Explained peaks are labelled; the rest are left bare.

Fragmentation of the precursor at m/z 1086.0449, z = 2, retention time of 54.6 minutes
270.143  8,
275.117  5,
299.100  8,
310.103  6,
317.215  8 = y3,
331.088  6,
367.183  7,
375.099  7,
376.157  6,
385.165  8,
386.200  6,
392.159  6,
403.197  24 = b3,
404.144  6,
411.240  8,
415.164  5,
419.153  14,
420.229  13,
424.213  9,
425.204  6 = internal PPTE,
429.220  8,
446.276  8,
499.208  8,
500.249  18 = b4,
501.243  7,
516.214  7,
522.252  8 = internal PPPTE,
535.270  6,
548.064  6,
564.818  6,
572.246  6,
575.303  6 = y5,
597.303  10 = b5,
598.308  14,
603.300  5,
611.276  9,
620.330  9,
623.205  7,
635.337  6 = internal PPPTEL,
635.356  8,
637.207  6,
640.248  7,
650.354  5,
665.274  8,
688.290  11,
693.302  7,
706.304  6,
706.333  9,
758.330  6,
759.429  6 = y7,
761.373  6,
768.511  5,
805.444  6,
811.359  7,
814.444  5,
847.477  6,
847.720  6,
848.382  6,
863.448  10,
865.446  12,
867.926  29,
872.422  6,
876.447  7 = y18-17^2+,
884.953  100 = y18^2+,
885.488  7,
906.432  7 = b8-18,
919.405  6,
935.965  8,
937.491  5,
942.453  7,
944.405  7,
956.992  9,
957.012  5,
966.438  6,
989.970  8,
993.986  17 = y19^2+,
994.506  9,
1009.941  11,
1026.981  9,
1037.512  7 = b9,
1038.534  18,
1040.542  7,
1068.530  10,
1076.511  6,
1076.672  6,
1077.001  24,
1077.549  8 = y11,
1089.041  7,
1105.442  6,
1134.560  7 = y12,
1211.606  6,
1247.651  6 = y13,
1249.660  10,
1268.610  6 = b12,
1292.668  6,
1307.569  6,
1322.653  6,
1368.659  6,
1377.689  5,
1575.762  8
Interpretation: IAW(diox)PPPTELGSSGSALEEGIK, 0.90
Mods: dioxidation on W3; Formula: C96H151N23O34; Calculated mass: 2170.0794 Da; Precursor error: -1.9 ppm; Matched intensity: 28%; Cleavages seen: 11 of 20; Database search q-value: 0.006; Source protein: LIM domain and actin-binding protein 1 (LIMA1, Q9UHB6); Species: Homo sapiens; Neutral mass: 2170.075 Da; Stretches of unproven order: I1-A2, P6-E8, G13-S14, A15-L16, G19-K21

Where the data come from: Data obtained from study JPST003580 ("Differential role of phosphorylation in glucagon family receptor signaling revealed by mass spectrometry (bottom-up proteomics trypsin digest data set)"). Source organism: Homo sapiens. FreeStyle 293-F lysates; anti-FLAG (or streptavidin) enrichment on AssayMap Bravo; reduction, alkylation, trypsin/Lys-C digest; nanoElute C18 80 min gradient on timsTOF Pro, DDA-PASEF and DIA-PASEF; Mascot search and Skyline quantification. The proteins underwent trypsin digestion.